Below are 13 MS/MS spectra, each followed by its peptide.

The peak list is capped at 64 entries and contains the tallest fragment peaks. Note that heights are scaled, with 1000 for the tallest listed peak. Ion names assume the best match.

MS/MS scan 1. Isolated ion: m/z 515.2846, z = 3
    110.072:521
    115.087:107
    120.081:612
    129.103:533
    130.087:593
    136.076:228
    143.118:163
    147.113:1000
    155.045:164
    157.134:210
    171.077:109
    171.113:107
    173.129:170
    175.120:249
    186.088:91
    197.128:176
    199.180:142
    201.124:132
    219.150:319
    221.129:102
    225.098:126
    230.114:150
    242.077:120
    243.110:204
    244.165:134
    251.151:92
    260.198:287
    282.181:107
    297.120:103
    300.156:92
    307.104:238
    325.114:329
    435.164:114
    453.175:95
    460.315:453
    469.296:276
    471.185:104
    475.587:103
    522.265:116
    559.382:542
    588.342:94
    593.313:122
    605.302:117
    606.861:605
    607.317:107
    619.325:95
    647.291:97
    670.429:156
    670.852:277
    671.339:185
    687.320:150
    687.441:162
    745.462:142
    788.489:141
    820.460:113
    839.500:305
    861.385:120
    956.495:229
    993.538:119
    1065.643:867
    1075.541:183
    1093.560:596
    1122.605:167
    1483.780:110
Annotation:
y1+ +K: 147.113
y2+ +I: 260.198
y5+ +QC(cam)A: 619.325
y8+ +SIH: 956.495
y9+ +H: 1093.560
b10++: 607.317
y1-H2O+: 129.103
y1-NH3+: 130.087
y9-H2O+: 1075.541
a2+: 197.128
Imm-H: 110.072
Match: (pyro)-QLLIHSIHQC(cam)AIK
Reliability: secure, 99%
Mods: cyclisation to pyroglutamate on the N-terminus and carbamidomethylation on C10
Formula: C69H114N20O18S
Precursor error: -1.4 ppm
Order not shown by the fragments: Q1-I4, S6-H8, Q9-C10

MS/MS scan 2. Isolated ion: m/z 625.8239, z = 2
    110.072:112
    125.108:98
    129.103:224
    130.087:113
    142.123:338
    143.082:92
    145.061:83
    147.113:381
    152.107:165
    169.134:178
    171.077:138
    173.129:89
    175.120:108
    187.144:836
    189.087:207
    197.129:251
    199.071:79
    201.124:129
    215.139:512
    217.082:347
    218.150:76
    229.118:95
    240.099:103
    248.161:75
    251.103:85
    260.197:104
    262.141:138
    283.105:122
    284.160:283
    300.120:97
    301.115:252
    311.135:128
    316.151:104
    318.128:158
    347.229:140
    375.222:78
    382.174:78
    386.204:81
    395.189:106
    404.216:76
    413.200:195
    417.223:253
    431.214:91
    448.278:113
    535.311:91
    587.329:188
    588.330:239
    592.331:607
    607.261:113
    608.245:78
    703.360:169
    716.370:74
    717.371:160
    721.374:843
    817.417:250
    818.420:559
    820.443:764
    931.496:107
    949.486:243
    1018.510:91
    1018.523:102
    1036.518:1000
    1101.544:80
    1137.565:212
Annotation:
y1+ +K: 147.113
y2+ +L: 260.197
y3+ +S: 347.229
y4+ +T: 448.278
y5+ +S: 535.311
y6+ +G: 592.331
y7+ +E: 721.374
y8+ +V: 820.443
y9+ +E: 949.486
y10+ +S: 1036.518
y11+ +T: 1137.565
b2+ +LT: 215.139
b4+ +SE: 431.214
y1-H2O+: 129.103
y1-NH3+: 130.087
y7-H2O+: 703.360
y10-H2O+: 1018.510
b2-H2O+: 197.129
b3-H2O+: 284.160
b4-H2O+: 413.200
a2+: 187.144
internal-GS: 145.061
internal-TS-H2O: 171.077
internal-SL-CO: 173.129
internal-TS: 189.087
internal-SE-H2O: 199.071
internal-SL: 201.124
internal-SE: 217.082
internal-EV: 229.118
internal-TSE-H2O: 300.120
internal-SEV: 316.151
internal-TSE: 318.128
Match: LTSEVEGSTSLK
Reliability: secure, 99%
Mods: none
Formula: C52H91N13O22
Precursor error: -5.5 ppm
Order not shown by the fragments: none

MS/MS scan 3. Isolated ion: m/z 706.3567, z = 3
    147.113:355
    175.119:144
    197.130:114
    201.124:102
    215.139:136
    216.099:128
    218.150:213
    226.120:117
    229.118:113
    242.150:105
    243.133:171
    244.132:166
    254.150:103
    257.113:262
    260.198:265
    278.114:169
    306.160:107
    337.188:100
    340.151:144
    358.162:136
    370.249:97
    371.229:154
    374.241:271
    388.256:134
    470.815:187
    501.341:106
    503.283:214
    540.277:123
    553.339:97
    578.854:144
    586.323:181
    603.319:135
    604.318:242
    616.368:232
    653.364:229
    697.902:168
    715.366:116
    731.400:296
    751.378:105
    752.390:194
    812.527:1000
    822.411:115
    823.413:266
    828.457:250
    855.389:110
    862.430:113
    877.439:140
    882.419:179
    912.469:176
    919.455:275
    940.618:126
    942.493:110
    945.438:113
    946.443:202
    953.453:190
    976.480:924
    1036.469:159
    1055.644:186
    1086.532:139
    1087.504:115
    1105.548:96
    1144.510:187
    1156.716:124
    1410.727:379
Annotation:
y1+ +K: 147.113
y2+ +A: 218.150
y4+ +GV: 374.241
y5+ +E: 503.283
y6+ +I: 616.368
y7+ +D: 731.400
y8+ +M: 862.430
y9+ +G: 919.455
y10+ +G: 976.480
b6+: 540.277
b7+ +I: 653.364
y2-NH3+: 201.124
y11-H2O+: 1086.532
y11-NH3+: 1087.504
internal-GPV: 254.150
internal-DIE-H2O: 340.151
internal-DIE: 358.162
Match: ASQGPVIVSSSQGGMDIEGVAK
Reliability: secure, 99%
Mods: none
Formula: C88H149N25O33S
Precursor error: +0.6 ppm
Order not shown by the fragments: A1-V6, V8-Q12, G19-V20

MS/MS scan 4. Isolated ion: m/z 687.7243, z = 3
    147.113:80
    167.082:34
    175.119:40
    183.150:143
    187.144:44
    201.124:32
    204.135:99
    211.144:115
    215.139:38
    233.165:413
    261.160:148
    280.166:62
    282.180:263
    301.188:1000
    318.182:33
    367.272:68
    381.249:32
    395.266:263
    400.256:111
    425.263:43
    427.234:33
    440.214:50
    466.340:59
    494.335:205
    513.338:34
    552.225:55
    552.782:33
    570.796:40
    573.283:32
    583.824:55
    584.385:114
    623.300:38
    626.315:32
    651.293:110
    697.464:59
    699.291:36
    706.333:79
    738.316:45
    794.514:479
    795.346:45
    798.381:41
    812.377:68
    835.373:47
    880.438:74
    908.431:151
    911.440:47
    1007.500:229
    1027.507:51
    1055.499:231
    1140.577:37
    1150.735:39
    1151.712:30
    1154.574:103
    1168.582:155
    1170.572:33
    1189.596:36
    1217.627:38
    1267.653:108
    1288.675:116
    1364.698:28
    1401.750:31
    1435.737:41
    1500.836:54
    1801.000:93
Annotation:
y1+ +K: 147.113
y2+ +G: 204.135
y3+ +P: 301.188
y4+ +V: 400.256
y5+ +L: 513.338
y7+ +LA: 697.464
y8+ +P: 794.514
y18+: 1801.000
b2+ +IF: 261.160
b3+ +G: 318.182
b7+: 812.377
b8+ +V: 911.440
b10+ +SG: 1055.499
b11+ +I: 1168.582
b12+ +V: 1267.653
b13+ +P: 1364.698
a2+: 233.165
a10+: 1027.507
internal-PL-CO: 183.150
internal-PL: 211.144
internal-PLA: 282.180
internal-VPLA: 381.249
internal-PLAL: 395.266
internal-PLALV: 494.335
Match: IFGPEMHVSGIVPLALVPGK
Reliability: secure, 99%
Mods: none
Formula: C97H157N23O24S
Precursor error: +0.9 ppm
Order not shown by the fragments: I1-F2, P4-H7, S9-G10, L14-A15

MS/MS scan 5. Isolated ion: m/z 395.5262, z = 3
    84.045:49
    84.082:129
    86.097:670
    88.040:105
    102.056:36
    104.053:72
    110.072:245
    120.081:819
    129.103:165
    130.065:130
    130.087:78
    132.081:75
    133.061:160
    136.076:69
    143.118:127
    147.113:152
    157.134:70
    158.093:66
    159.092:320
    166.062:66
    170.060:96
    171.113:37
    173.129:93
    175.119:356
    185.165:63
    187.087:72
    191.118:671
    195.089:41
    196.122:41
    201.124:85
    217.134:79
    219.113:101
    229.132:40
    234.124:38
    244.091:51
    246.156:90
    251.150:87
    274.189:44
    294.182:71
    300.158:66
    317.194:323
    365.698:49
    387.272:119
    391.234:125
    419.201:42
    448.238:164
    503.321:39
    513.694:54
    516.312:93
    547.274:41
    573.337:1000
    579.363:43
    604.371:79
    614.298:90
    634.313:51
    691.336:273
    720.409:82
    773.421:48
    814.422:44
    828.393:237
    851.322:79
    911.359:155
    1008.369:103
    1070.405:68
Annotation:
y1+ +R: 175.119
y2+ +A: 246.156
y3+ +A: 317.194
y4+ +M: 448.238
y5+ +W: 634.313
y6+ +G: 691.336
y7+ +H: 828.393
b2+ +DQ: 244.091
y1-NH3+: 158.093
y2-NH3+: 229.132
a1+: 88.040
Imm-Q-NH3: 84.045
Imm-L/I: 86.097
Imm-M: 104.053
Imm-H: 110.072
Imm-W: 159.092
Match: DQIHGWMAAR
Reliability: secure, 99%
Mods: none
Formula: C51H77N17O14S
Precursor error: +0.9 ppm
Order not shown by the fragments: D1-Q2

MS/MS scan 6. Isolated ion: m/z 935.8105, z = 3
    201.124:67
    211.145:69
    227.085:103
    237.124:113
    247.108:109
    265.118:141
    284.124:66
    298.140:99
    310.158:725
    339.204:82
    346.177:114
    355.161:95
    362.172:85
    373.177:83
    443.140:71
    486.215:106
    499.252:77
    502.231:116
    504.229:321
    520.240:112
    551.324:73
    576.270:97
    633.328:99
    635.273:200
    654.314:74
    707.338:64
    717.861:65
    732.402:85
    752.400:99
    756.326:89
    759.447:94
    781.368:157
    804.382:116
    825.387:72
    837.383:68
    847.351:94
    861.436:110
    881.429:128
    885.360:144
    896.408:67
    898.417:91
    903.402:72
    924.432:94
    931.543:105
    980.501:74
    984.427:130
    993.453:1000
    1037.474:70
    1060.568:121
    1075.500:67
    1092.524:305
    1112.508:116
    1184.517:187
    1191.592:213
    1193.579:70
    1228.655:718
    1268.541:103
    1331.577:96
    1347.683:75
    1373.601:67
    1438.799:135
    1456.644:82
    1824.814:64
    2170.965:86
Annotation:
y7+: 759.447
y10+ +ETA: 1060.568
y12+ +PA: 1228.655
y14+ +PL: 1438.799
b3+ +VDF: 362.172
b5+ +VD: 576.270
b7+ +VE: 804.382
b11+: 1268.541
Match: VDFVDVEYADDVPLPAETASQNVALK
Reliability: probable, 90%
Mods: none
Formula: C125H193N29O44
Precursor error: +12.1 ppm
Order not shown by the fragments: V1-F3, V4-D5, V6-E7, Y8-D11, P13-L14, P15-A16, E17-A19, S20-K26

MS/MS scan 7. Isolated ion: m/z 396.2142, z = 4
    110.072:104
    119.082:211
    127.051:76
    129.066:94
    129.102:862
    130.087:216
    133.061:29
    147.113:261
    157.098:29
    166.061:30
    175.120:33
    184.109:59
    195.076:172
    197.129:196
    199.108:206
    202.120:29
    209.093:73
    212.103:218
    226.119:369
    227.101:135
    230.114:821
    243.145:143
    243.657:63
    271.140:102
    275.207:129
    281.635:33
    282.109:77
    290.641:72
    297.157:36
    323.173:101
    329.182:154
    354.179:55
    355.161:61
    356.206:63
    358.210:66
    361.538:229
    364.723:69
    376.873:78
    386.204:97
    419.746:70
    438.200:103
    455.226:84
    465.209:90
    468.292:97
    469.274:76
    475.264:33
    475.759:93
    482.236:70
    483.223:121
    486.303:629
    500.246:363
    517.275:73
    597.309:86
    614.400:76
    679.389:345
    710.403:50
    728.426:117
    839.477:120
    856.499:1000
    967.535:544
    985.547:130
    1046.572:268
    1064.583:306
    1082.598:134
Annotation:
y1+ +K: 147.113
y2+ +K: 275.207
y4+ +PN: 486.303
y4++: 243.657
y5+ +K: 614.400
y6++ +N: 364.723
y8+ +GA: 856.499
y9+ +E: 985.547
y10+ +P: 1082.598
y10+++: 361.538
b2+ +TQ: 230.114
b3+ +V: 329.182
b4+ +G: 386.204
b5+ +N: 500.246
y1-H2O+: 129.102
y1-NH3+: 130.087
y4-H2O+: 468.292
y4-NH3+: 469.274
y8-NH3+: 839.477
y9-H2O+: 967.535
y10-H2O+: 1064.583
b2-H2O+: 212.103
b5-H2O+: 482.236
b5-NH3+: 483.223
a2+: 202.120
a4+: 358.210
internal-GA: 129.066
internal-VG: 157.098
internal-PE-CO: 199.108
internal-PE-H2O: 209.093
internal-PE: 227.101
internal-NK: 243.145
internal-VGN: 271.140
internal-PEGA: 355.161
Match: TQVGNPEGANKPNKK
Reliability: secure, 99%
Mods: none
Formula: C66H112N22O23
Precursor error: +0.4 ppm
Order not shown by the fragments: T1-Q2, G8-A9, P12-N13

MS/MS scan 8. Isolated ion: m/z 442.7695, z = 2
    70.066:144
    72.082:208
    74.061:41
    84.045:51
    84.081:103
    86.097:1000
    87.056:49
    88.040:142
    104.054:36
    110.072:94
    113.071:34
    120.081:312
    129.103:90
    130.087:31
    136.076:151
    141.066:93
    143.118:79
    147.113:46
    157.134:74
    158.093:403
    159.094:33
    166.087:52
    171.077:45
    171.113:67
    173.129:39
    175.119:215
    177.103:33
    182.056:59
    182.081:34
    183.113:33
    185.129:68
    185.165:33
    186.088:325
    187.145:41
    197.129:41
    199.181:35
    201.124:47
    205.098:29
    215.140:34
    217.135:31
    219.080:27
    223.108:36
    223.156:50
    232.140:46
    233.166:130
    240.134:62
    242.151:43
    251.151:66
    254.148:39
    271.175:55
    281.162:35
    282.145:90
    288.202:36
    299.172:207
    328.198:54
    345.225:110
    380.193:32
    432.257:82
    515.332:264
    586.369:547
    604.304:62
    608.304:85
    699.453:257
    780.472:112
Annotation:
y1+ +R: 175.119
y2+ +L: 288.202
y5+ +QGL: 586.369
y6+ +L: 699.453
b2+ +AN: 186.088
b3+ +L: 299.172
b3-H2O+: 281.162
b3-NH3+: 282.145
a2+: 158.093
a3+: 271.175
internal-GL-CO: 143.118
internal-GL: 171.113
internal-LQ: 242.151
Imm-Q-NH3: 84.045
Imm-L/I: 86.097
Imm-N: 87.056
a2+ iso1: 159.094
Match: ANLQGLLR
Reliability: probable, 85%
Mods: none
Formula: C38H69N13O11
Precursor error: +0.6 ppm
Order not shown by the fragments: A1-N2, Q4-L6

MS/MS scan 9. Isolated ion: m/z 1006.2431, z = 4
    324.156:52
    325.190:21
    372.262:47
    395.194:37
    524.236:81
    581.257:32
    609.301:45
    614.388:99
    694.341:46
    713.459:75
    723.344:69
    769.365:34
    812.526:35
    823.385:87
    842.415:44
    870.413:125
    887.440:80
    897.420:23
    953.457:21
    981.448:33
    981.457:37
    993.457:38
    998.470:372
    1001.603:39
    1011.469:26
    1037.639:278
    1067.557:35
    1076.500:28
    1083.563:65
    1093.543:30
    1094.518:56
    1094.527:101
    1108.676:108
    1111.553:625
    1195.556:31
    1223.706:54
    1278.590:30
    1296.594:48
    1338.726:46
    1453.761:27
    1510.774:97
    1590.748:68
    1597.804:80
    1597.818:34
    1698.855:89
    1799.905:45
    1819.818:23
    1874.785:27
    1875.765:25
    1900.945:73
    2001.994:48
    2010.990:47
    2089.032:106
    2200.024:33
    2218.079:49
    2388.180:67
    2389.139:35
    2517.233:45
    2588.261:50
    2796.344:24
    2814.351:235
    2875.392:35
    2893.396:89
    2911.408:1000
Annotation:
y3+ +KPK: 372.262
y5+ +IE: 614.388
y6+ +V: 713.459
y7+ +V: 812.526
y9+ +PQ: 1037.639
y10+ +A: 1108.676
y11+ +D: 1223.706
y12+ +D: 1338.726
y13+ +D: 1453.761
y14+ +G: 1510.774
y15+ +S: 1597.804
y16+ +T: 1698.855
y17+ +T: 1799.905
y18+ +T: 1900.945
y19+ +T: 2001.994
y20+ +S: 2089.032
y21+ +E: 2218.079
y23+ +GL: 2388.180
y24+ +E: 2517.233
y25+ +A: 2588.261
y27+ +PE: 2814.351
y28+ +P: 2911.408
b5+: 609.301
b6+ +N: 723.344
b7+ +F: 870.413
b8+ +Q: 998.470
b9+ +L: 1111.553
y27-H2O+: 2796.344
y28-H2O+: 2893.396
b3-H2O+: 325.190
b8-NH3+: 981.448
b9-H2O+: 1093.543
b9-NH3+: 1094.527
a7+: 842.415
a9+: 1083.563
internal-PPE: 324.156
internal-PPEA: 395.194
internal-PPEAE: 524.236
internal-PPEAEG: 581.257
Match: TLQHENFQLPPEAEGLESTTTTSGDDDAPQVVIEKPK
Reliability: secure, 99%
Mods: none
Formula: C173H273N45O65
Precursor error: -0.2 ppm
Order not shown by the fragments: T1-E5, P11-E12, G15-L16, P29-Q30, I33-E34, K35-K37

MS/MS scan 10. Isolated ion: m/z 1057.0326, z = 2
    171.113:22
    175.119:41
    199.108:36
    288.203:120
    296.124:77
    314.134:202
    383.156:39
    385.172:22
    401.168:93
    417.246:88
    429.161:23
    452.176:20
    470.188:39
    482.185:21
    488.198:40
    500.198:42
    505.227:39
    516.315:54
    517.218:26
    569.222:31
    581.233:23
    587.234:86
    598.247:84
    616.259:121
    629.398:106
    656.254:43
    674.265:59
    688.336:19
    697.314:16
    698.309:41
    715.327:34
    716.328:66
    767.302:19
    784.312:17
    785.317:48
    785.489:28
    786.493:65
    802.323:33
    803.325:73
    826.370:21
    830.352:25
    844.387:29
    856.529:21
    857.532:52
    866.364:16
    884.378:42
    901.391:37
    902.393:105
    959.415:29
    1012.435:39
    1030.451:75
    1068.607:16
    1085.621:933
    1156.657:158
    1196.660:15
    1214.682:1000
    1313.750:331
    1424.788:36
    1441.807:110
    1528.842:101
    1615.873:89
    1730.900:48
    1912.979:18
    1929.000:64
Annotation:
y1+ +R: 175.119
y2+ +L: 288.203
y3+ +E: 417.246
y4+ +V: 516.315
y5+ +L: 629.398
y7+ +GV: 785.489
y8+ +A: 856.529
b4+: 385.172
b5+ +D: 500.198
b6+ +S: 587.234
b7+ +S: 674.265
b8+ +Q: 802.323
b9+ +V: 901.391
b5-H2O+: 482.185
b6-H2O+: 569.222
b7-H2O+: 656.254
b8-H2O+: 784.312
Match: ADPTDSSQVGAPMAGVLVELR
Reliability: secure, 99%
Mods: none
Formula: C89H149N25O32S
Precursor error: -0.7 ppm
Order not shown by the fragments: A1-T4, G10-M13, G15-V16

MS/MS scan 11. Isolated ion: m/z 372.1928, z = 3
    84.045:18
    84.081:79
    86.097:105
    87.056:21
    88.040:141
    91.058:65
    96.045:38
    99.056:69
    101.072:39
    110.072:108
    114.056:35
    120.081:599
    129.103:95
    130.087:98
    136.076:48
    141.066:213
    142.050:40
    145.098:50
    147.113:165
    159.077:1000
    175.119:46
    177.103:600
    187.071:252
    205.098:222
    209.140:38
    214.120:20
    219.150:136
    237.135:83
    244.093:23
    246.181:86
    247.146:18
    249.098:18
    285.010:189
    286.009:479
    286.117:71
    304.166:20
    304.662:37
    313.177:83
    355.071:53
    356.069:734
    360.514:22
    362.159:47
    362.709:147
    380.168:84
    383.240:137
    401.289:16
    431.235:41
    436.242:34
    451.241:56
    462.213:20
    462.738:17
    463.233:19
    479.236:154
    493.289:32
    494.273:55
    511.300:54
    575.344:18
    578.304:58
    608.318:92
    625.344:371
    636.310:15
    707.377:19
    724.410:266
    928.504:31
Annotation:
y1+ +K: 147.113
y2+ +V: 246.181
y3+ +H: 383.240
y4+ +Q: 511.300
y5+ +N: 625.344
y5++: 313.177
y6+ +V: 724.410
y6++: 362.709
y7++ +F: 436.242
y8+ +G: 928.504
b2+ +DA: 187.071
b3+ +G: 244.093
y1-H2O+: 129.103
y1-NH3+: 130.087
y4-H2O+: 493.289
y4-NH3+: 494.273
y5-NH3+: 608.318
y5-NH3++: 304.662
a1+: 88.040
a2+: 159.077
internal-GF-CO: 177.103
internal-GF: 205.098
internal-HV-CO: 209.140
internal-VN: 214.120
internal-FV-CO: 219.150
internal-HV: 237.135
internal-FV: 247.146
internal-GFV: 304.166
internal-NQH: 380.168
internal-VNQH: 479.236
Imm-Q-NH3: 84.045
Imm-K-NH3: 84.081
Imm-N: 87.056
Imm-Q: 101.072
Imm-H: 110.072
Imm-F: 120.081
Match: DAGFVNQHVK
Reliability: secure, 99%
Mods: none
Formula: C49H75N15O15
Precursor error: -0.1 ppm
Order not shown by the fragments: D1-A2

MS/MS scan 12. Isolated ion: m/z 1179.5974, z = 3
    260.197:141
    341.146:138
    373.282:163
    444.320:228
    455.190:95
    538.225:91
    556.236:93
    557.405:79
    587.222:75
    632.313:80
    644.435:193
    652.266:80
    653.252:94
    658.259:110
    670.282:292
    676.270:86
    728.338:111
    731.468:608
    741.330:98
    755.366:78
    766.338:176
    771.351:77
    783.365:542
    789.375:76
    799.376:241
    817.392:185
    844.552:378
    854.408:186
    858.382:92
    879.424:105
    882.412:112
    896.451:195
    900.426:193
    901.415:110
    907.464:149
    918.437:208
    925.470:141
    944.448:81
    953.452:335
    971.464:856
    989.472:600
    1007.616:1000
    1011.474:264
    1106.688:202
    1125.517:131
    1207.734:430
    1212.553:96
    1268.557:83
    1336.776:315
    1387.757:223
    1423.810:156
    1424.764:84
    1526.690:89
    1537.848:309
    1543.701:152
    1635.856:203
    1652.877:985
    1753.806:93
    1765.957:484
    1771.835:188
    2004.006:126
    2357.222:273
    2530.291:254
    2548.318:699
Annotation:
y2+ +LK: 260.197
y3+ +L: 373.282
y4+ +A: 444.320
y5+ +L: 557.405
y6+ +S: 644.435
y7+ +S: 731.468
y8+ +I: 844.552
y9+ +Y: 1007.616
y10+ +V: 1106.688
y11+ +T: 1207.734
y12+ +E: 1336.776
y13+ +S: 1423.810
y14+ +N: 1537.848
y15+ +D: 1652.877
y16+ +I: 1765.957
y24+: 2548.318
b7+: 632.313
b10+ +GGA: 817.392
b11+ +T: 918.437
b12+ +A: 989.472
b20+: 1771.835
y15-NH3+: 1635.856
y24-H2O+: 2530.291
b9-H2O+: 728.338
b10-H2O+: 799.376
b11-H2O+: 900.426
b12-H2O+: 971.464
b18-H2O+: 1526.690
internal-PGAD: 341.146
internal-PGADN: 455.190
internal-PGADNT: 556.236
Match: SLLGGGM(ox)GGATAPGADNTNLIDNSETVYISSLALLK
Reliability: secure, 99%
Mods: oxidation on M7
Formula: C151H250N40O55S
Precursor error: -0.3 ppm
Order not shown by the fragments: S1-M7, G8-A10, P13-L20, L35-K36

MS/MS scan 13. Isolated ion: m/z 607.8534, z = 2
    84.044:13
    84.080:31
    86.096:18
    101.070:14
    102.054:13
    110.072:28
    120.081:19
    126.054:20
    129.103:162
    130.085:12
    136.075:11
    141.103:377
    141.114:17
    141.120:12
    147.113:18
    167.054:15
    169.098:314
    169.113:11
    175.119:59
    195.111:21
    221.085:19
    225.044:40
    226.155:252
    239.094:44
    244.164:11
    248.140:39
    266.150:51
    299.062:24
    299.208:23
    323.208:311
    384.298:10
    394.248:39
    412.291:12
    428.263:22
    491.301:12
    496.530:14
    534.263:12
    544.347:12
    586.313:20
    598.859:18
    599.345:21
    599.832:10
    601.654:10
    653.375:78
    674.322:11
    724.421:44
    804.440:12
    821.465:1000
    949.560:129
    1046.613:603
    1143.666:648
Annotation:
y1+ +R: 175.119
y4+ +PGV: 428.263
y6+ +PQ: 653.375
y8+ +PA: 821.465
y9+ +K: 949.560
y10+ +P: 1046.613
y11+ +P: 1143.666
b2+ +AP: 169.098
b3+ +P: 266.150
b4+ +K: 394.248
b5+ +P: 491.301
y8-NH3+: 804.440
b3-H2O+: 248.140
a2+: 141.103
precursor-NH3++: 599.345
internal-PP: 195.111
internal-PK: 226.155
internal-PPK: 323.208
Imm-Q-NH3: 84.044
Imm-K-NH3: 84.080
Imm-Q: 101.070
Match: APPKPAPQPGVR
Reliability: secure, 99%
Mods: none
Formula: C55H91N17O14
Precursor error: -0.7 ppm
Order not shown by the fragments: P7-Q8, P9-V11

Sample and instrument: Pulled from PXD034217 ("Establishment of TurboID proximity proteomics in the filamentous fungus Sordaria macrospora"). Material from Sordaria macrospora was analysed. Mycelium ground in liquid nitrogen, lysed, SDS-denatured; biotinylated proteins enriched on Strep-Tactin Sepharose, short SDS-PAGE, in-gel trypsin digest, C18 StageTips; nanoLC C18 50 cm, Q Exactive HF, HCD, label-free quantification (MaxQuant). Digested with trypsin. The instrument in this experiment was Q Exactive HF. Where isotope peaks gave a fragment's charge, it was converted to its singly charged m/z.